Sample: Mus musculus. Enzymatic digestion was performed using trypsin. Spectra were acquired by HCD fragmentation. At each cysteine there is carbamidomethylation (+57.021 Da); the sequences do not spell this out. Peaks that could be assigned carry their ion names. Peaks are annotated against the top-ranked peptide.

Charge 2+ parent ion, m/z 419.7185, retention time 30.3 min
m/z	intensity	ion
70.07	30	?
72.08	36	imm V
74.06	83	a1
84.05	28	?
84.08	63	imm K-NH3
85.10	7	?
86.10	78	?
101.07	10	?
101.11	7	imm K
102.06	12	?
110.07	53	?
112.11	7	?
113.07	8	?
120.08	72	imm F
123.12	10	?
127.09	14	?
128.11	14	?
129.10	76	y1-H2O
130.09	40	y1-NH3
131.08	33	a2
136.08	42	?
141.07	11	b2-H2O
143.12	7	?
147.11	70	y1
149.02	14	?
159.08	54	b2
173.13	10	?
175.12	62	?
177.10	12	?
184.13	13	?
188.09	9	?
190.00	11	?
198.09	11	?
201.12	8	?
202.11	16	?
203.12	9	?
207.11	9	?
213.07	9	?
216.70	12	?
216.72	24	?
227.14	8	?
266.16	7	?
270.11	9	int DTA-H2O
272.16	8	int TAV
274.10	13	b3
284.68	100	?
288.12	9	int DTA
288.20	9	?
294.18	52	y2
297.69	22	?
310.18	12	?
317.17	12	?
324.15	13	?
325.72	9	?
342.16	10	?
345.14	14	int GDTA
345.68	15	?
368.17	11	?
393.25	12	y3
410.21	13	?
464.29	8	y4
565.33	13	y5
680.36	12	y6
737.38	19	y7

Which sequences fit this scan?
1. TGDTAVFK | confident

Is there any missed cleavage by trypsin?
No site was missed.

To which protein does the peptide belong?
Malonate--CoA ligase ACSF3, mitochondrial (Acsf3, Q3URE1), residues 453 to 460.

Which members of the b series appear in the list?
b2 and b3.

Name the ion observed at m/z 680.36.
m/z 680.36 = y6; the last 6 residues (DTAVFK), charge 1+.